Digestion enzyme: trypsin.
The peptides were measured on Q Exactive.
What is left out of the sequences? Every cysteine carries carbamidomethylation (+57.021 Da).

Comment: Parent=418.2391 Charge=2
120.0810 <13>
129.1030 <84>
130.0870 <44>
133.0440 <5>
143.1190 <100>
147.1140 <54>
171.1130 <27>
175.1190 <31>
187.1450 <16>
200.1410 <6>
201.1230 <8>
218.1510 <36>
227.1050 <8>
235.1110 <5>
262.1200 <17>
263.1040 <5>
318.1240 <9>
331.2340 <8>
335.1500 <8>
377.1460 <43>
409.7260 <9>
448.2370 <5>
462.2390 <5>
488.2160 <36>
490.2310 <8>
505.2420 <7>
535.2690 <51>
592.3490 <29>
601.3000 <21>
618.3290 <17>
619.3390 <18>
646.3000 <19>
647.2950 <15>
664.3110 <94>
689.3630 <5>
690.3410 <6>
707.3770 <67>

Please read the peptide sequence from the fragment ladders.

Neutral mass 834.464 Da (precursor m/z 418.2391, 2+).

From a start of water plus a proton (19.018), the y ions read from the C-terminal end:
y1 147.1140: +128.0962 = K
y2 218.1510: +71.0370 = A
y3 331.2340: +113.0830 = L/I
y5 592.3490: +261.1150 = a gap that fits F + N (order open)
y6 707.3770: +115.0280 = D
From the last y ion to the whole peptide (MH+): 128.09 = K

The b ladder begins at 1.007 (a proton) and is read from the N-terminus:
b(n) 505.2420: +504.2347 = a gap, left open
b(n) 618.3290: +113.0870 = L/I
b(n) 689.3630: +71.0340 = A
From the final b ion to the whole peptide (MH+ minus water): 128.10 = K

What the steps support is KD[261.1150 Da]LAK; they leave the rest open. Each L may be isoleucine.

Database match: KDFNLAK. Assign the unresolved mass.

- FN: calculated 261.111, observed 261.1150
Its calculated mass is 834.460 Da, and the precursor gives 834.464.

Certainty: 0.99
Marked peaks:
y_1-H2O 129.10
y_6 707.38
y_1 147.11
y_1-NH3 130.09
int(DFN) 377.15
y_2 218.15
b_4-NH3 488.22
y_5 592.35
b_5-NH3 601.30
b_5 618.33
immonium F 120.08
p-NH3(2+) 409.73
b_2-NH3 227.11
int(DFNL) 490.23
y_3 331.23
y_2-NH3 201.12
b_4 505.24
y_2-H2O 200.14
y_6-NH3 690.34
b_6 689.36